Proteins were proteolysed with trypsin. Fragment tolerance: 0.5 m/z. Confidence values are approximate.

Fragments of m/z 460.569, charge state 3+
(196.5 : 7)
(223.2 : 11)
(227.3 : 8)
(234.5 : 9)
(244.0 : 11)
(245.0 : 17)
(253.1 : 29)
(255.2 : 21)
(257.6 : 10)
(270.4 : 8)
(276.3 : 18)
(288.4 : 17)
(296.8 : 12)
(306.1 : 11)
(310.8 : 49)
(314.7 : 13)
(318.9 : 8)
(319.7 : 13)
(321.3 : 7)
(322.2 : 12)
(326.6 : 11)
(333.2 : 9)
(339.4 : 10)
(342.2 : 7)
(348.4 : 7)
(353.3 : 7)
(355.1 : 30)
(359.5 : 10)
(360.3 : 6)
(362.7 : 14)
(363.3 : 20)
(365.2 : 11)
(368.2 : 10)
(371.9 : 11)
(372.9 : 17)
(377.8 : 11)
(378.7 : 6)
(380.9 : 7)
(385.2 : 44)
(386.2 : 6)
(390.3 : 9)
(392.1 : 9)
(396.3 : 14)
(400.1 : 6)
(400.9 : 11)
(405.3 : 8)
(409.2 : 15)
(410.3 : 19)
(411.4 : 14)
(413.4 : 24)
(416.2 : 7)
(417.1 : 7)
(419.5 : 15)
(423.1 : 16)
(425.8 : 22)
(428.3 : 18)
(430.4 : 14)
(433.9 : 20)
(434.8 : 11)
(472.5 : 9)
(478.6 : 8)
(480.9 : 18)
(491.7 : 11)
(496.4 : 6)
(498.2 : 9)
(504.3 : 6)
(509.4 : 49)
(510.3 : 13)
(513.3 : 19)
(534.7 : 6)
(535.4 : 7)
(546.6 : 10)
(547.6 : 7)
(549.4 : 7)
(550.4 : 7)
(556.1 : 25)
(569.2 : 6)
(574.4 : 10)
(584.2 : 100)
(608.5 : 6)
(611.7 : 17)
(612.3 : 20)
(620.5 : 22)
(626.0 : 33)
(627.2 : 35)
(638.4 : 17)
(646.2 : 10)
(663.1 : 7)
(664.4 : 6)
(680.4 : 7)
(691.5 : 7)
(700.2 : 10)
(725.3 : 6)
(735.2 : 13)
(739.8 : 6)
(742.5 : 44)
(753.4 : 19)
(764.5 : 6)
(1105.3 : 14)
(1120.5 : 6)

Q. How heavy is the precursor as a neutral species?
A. 1378.685 Da, obtained as 3 × (m/z − 1.00728).

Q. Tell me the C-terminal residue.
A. It is lysine (K).

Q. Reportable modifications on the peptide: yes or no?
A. Negative.

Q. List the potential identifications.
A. LRDQNDESFKK [99%]

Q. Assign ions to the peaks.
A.
310.8 → y(5)-H2O 2+
319.7 → y(5) 2+
368.2 → b(3)-NH3 or y(6)-H2O 2+
371.9 → b(6) 2+
385.2 → b(3)
386.2 → b(3) M+1
405.3 → y(3)-NH3
498.2 → y(8) 2+
509.4 → y(4)
510.3 → y(4) M+1
513.3 → b(4)
556.1 → y(9) 2+
627.2 → b(5)
638.4 → y(5)
725.3 → b(6)-NH3
742.5 → b(6)
753.4 → y(6)

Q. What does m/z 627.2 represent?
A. m/z 627.2 corresponds to b(5), i.e. the first 5 residues (LRDQN), charge 1+.